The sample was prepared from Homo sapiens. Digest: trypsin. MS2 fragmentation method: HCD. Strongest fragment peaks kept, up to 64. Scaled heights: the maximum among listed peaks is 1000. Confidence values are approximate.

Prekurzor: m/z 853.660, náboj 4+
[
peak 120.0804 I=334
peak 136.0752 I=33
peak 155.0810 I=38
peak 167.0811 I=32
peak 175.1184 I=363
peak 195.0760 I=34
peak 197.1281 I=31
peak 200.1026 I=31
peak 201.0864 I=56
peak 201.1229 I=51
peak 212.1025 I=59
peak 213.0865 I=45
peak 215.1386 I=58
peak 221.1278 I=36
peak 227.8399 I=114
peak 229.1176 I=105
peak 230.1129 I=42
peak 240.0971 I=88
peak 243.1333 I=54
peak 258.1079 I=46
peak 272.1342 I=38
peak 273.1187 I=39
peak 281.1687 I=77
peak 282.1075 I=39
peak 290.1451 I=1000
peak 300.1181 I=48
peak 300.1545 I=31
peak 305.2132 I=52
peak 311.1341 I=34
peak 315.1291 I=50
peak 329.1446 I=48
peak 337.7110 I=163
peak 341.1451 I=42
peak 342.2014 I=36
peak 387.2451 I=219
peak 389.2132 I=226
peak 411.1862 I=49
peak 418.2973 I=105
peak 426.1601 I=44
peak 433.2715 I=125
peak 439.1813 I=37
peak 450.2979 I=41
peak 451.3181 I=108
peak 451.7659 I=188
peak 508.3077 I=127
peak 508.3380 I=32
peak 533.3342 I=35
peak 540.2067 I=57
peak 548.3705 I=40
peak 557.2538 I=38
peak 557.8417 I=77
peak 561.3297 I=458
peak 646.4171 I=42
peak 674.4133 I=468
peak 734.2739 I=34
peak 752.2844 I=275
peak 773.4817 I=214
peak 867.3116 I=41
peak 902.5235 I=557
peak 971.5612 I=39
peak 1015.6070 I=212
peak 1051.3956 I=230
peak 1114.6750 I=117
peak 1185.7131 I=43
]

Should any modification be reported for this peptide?
Yes, list a TMTpro tag on the N-terminus and trioxidation on C24.

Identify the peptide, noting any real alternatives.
{"[TMTpro]-QQLVELVAEQADLEQTFNPSDPDC[Trioxidation]VDR": "probable"}

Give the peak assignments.
F immonium at 120.0804, y1 at 175.1184, int(QA) at 200.1026, int(AE) at 201.0864, int(VE-CO) at 201.1229, int(NP) at 212.1025, int(DP) at 213.0865, int(EL-CO) at 215.1386, int(VE) at 229.1176, int(QT) at 230.1129, int(EQ-H2O) at 240.0971, int(EL) at 243.1333, int(EQ) at 258.1079, y2-H2O at 272.1342, y2-NH3 at 273.1187, int(PSD-H2O) at 282.1075, y2 at 290.1451, int(PSD) at 300.1181, int(VAE) at 300.1545, intact tag at 305.2132, int(AEQ-H2O) at 311.1341, int(QAD) at 315.1291, int(AEQ) at 329.1446, int(LVE) at 342.2014, y3 at 389.2132, b1 at 433.2715, a2 at 533.3342, y4 at 540.2067, b2 at 561.3297, a3 at 646.4171, b3 at 674.4133, y6-H2O at 734.2739, y6 at 752.2844, b4 at 773.4817, y7 at 867.3116, b5 at 902.5235, b6 at 1015.6070, y9 at 1051.3956, b7 at 1114.6750, b8 at 1185.7131